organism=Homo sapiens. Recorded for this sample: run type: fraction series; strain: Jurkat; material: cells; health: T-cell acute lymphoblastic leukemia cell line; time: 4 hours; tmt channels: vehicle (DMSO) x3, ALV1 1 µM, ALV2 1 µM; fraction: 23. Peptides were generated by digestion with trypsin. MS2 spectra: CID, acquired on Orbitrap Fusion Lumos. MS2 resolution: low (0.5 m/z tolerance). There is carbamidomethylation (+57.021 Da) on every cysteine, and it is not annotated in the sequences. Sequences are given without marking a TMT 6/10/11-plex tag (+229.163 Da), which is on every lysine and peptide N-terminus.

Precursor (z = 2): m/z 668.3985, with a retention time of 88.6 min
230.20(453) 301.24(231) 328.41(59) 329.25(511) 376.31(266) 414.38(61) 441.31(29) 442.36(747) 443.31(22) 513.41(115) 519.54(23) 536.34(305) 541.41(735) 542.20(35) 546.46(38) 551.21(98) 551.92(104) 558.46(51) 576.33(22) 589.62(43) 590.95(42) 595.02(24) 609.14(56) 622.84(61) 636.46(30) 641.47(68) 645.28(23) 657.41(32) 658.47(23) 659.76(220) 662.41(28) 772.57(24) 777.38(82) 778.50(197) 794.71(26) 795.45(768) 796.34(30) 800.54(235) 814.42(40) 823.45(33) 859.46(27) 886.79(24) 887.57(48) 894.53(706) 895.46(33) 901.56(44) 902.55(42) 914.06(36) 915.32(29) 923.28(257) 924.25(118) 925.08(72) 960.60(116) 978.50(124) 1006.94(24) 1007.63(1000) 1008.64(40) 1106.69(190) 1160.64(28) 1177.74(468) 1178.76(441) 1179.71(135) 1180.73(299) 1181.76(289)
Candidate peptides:
* VLVQMCK | high, 95%
Modified residues: only the fixed ones
Calculated monoisotopic mass: 1334.7820 Da
Matched intensity: 61%
Bond coverage: 5 of 6
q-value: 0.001
Protein match: Protein unc-13 homolog D (UNC13D, Q70J99)
Protein positions: 434-440
Precursor neutral mass: 1334.782 Da
Residues the ladder does not order: Q4-M5
Peak assignments:
230.20(453) [?] 301.24(231) [a(1)] 328.41(59) [?] 329.25(511) [b(1)] 376.31(266) [y(1)] 414.38(61) [a(2)] 441.31(29) [?] 442.36(747) [b(2)] 443.31(22) [b(2)+i] 513.41(115) [a(3)] 519.54(23) [?] 536.34(305) [y(2)] 541.41(735) [b(3)] 542.20(35) [?] 546.46(38) [?] 551.21(98) [?] 551.92(104) [?] 558.46(51) [?] 576.33(22) [?] 589.62(43) [?] 590.95(42) [?] 595.02(24) [?] 609.14(56) [?] 622.84(61) [?] 636.46(30) [?] 641.47(68) [a(4)] 645.28(23) [?] 657.41(32) [?] 658.47(23) [?] 659.76(220) [precursor-H2O(2+)] 662.41(28) [?] 772.57(24) [a(5)] 777.38(82) [?] 778.50(197) [y(4)-NH3] 794.71(26) [?] 795.45(768) [y(4)] 796.34(30) [y(4)+i] 800.54(235) [b(5)] 814.42(40) [?] 823.45(33) [?] 859.46(27) [?] 886.79(24) [?] 887.57(48) [?] 894.53(706) [y(5)] 895.46(33) [y(5)+i] 901.56(44) [?] 902.55(42) [?] 914.06(36) [?] 915.32(29) [?] 923.28(257) [?] 924.25(118) [?] 925.08(72) [?] 960.60(116) [b(6)] 978.50(124) [?] 1006.94(24) [?] 1007.63(1000) [y(6)] 1008.64(40) [y(6)+i] 1106.69(190) [?] 1160.64(28) [?] 1177.74(468) [?] 1178.76(441) [?] 1179.71(135) [?] 1180.73(299) [?] 1181.76(289) [?]